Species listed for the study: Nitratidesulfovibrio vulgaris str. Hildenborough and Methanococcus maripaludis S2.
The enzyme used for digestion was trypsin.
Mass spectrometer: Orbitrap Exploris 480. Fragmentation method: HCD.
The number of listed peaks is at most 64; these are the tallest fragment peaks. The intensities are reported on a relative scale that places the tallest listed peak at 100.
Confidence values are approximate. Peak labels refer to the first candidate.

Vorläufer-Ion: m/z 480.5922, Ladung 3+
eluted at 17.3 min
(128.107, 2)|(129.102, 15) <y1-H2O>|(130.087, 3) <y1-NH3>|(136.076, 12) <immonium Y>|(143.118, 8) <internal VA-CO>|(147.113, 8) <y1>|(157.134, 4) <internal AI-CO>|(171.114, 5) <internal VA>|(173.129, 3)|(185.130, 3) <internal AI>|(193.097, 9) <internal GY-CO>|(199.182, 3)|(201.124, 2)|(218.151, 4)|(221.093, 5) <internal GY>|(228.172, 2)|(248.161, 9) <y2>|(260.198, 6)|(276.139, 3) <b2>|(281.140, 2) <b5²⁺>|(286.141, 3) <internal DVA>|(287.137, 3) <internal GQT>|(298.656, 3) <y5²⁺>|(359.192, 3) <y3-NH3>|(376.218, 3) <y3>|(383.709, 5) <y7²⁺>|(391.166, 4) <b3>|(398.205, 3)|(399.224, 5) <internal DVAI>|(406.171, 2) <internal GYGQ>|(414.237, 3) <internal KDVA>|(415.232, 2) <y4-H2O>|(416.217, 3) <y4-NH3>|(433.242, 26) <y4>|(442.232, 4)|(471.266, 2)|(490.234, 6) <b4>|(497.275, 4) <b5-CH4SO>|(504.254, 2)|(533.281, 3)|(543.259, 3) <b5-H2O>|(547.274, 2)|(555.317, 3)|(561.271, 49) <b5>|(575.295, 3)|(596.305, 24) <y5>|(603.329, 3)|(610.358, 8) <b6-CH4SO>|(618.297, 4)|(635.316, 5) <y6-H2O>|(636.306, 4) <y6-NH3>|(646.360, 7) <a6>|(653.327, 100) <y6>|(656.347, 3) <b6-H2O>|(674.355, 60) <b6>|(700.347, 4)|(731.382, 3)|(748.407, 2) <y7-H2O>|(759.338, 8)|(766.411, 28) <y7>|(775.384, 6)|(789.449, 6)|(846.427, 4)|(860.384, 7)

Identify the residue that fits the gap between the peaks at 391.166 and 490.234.
Peak-to-peak difference 99.068; matches valine (V), residue mass 99.068.

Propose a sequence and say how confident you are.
{"M(ox)KDVAIIGYGQTK": 0.99}

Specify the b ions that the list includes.
b2, b3, b4, b5 and b6.

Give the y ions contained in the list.
y1, y2, y3, y4, y5, y6 and y7.